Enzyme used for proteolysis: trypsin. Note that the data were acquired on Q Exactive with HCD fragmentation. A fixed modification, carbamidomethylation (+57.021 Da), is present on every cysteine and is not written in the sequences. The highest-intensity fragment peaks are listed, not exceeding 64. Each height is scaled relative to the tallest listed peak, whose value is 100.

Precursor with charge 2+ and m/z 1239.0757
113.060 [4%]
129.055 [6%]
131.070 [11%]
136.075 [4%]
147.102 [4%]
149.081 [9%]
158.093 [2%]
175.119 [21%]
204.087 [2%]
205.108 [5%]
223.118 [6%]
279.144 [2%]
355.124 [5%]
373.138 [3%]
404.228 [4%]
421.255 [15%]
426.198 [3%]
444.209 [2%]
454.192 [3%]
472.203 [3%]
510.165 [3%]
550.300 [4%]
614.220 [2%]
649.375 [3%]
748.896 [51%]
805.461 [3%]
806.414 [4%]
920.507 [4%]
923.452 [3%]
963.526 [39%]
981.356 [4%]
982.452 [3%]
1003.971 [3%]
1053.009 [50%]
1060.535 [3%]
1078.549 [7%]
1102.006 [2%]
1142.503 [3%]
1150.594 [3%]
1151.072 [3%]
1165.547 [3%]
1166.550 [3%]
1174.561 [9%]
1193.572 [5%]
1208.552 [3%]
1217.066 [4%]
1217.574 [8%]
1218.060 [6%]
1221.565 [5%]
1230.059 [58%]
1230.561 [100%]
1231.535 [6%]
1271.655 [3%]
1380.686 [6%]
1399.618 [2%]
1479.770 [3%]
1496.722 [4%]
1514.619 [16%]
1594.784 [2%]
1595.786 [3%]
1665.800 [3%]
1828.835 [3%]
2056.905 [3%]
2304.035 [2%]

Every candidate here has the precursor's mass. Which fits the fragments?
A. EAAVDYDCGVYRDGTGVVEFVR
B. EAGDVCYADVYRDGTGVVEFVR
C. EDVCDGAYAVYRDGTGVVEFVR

Option B, EAGDVCYADVYRDGTGVVEFVR. Matches (b and y ions) = 14 for A, 18 for B and 13 for C.

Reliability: secure, 99%
Fragment matches:
* 175.119 = y1
* 421.255 = y3
* 550.300 = y4
* 649.375 = y5
* 805.461 = y7
* 963.526 = y9
* 1078.549 = y10
* 748.896 = y13++
* 806.414 = y14++
* 923.452 = y16++
* 1053.009 = y18++
* 1174.561 = y21++
* 373.138 = b4
* 472.203 = b5
* 981.356 = b9
* 1399.618 = b12
* 1514.619 = b13
* 2056.905 = b19
* 158.093 = y1-NH3
* 404.228 = y3-NH3
* 1060.535 = y10-H2O
* 1380.686 = y12-NH3
* 1479.770 = y13-NH3
* 1594.784 = y14-NH3
* 1665.800 = y15-NH3
* 1102.006 = y19-NH3++
* 1165.547 = y21-H2O++
* 355.124 = b4-H2O
* 454.192 = b5-H2O
* 614.220 = b6-H2O
* 444.209 = a5
* 1230.059 = precursor-H2O++
* 1230.561 = precursor-NH3++
* 510.165 = internal-CYAD
* 136.075 = immonium Y
* 1595.786 = y14-NH3 M+1